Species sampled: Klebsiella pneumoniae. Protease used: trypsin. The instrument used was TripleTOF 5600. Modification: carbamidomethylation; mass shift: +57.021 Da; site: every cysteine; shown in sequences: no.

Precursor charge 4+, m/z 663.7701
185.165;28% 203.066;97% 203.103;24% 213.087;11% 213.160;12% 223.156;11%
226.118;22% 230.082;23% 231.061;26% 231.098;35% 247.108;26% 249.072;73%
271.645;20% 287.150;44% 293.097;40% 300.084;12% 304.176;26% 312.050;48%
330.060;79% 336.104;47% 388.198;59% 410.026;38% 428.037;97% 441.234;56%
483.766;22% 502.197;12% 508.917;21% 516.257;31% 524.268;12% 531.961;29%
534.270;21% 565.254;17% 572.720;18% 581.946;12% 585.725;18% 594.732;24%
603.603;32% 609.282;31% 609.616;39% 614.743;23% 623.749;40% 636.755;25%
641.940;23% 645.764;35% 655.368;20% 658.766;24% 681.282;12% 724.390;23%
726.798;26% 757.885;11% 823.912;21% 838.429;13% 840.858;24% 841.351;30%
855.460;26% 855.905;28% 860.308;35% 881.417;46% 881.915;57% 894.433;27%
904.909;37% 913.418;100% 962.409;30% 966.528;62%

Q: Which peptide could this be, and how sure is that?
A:
- RFHTLS[+79.9663]GGKPQM[+15.9949]EGADDYTESDD - probable

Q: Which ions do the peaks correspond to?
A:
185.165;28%[unknown] 203.066;97%[unknown] 203.103;24%[unknown] 213.087;11%[unknown] 213.160;12%[unknown] 223.156;11%[unknown]
226.118;22%[unknown] 230.082;23%[unknown] 231.061;26%[y2-H2O+] 231.098;35%[unknown] 247.108;26%[unknown] 249.072;73%[y2+]
271.645;20%[b4++] 287.150;44%[b2-NH3+] 293.097;40%[unknown] 300.084;12%[unknown] 304.176;26%[b2+] 312.050;48%[unknown]
330.060;79%[unknown] 336.104;47%[y3+] 388.198;59%[unknown] 410.026;38%[unknown] 428.037;97%[unknown] 441.234;56%[b3+]
483.766;22%[b9-H3PO4++] 502.197;12%[PQM[+15.9949]E internal] 508.917;21%[unknown] 516.257;31%[unknown] 524.268;12%[b4-H2O+] 531.961;29%[unknown]
534.270;21%[unknown] 565.254;17%[b15+++] 572.720;18%[unknown] 581.946;12%[unknown] 585.725;18%[unknown] 594.732;24%[unknown]
603.603;32%[b16+++] 609.282;31%[unknown] 609.616;39%[unknown] 614.743;23%[unknown] 623.749;40%[unknown] 636.755;25%[unknown]
641.940;23%[b17+++] 645.764;35%[unknown] 655.368;20%[b5+] 658.766;24%[unknown] 681.282;12%[unknown] 724.390;23%[b6-H3PO4+]
726.798;26%[unknown] 757.885;11%[unknown] 823.912;21%[unknown] 838.429;13%[b8-H3PO4+] 840.858;24%[unknown] 841.351;30%[unknown]
855.460;26%[unknown] 855.905;28%[b16-H3PO4++] 860.308;35%[unknown] 881.417;46%[unknown] 881.915;57%[unknown] 894.433;27%[unknown]
904.909;37%[unknown] 913.418;100%[b17-H3PO4++] 962.409;30%[b17++] 966.528;62%[b9-H3PO4+]

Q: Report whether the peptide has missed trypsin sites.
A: The sequence shows 1: after R1.

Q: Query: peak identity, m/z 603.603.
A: m/z 603.603 is labelled b16+++, which refers to the first 16 residues (RFHTLSGGKPQMEGAD), charge 3+.

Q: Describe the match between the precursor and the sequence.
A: Theory gives m/z 663.7694; the error is then +1.1 ppm.

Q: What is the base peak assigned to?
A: Peak at m/z 913.418, assigned b17-H3PO4++: the first 17 residues (RFHTLSGGKPQMEGADD), charge 2+ after loss of phosphoric acid.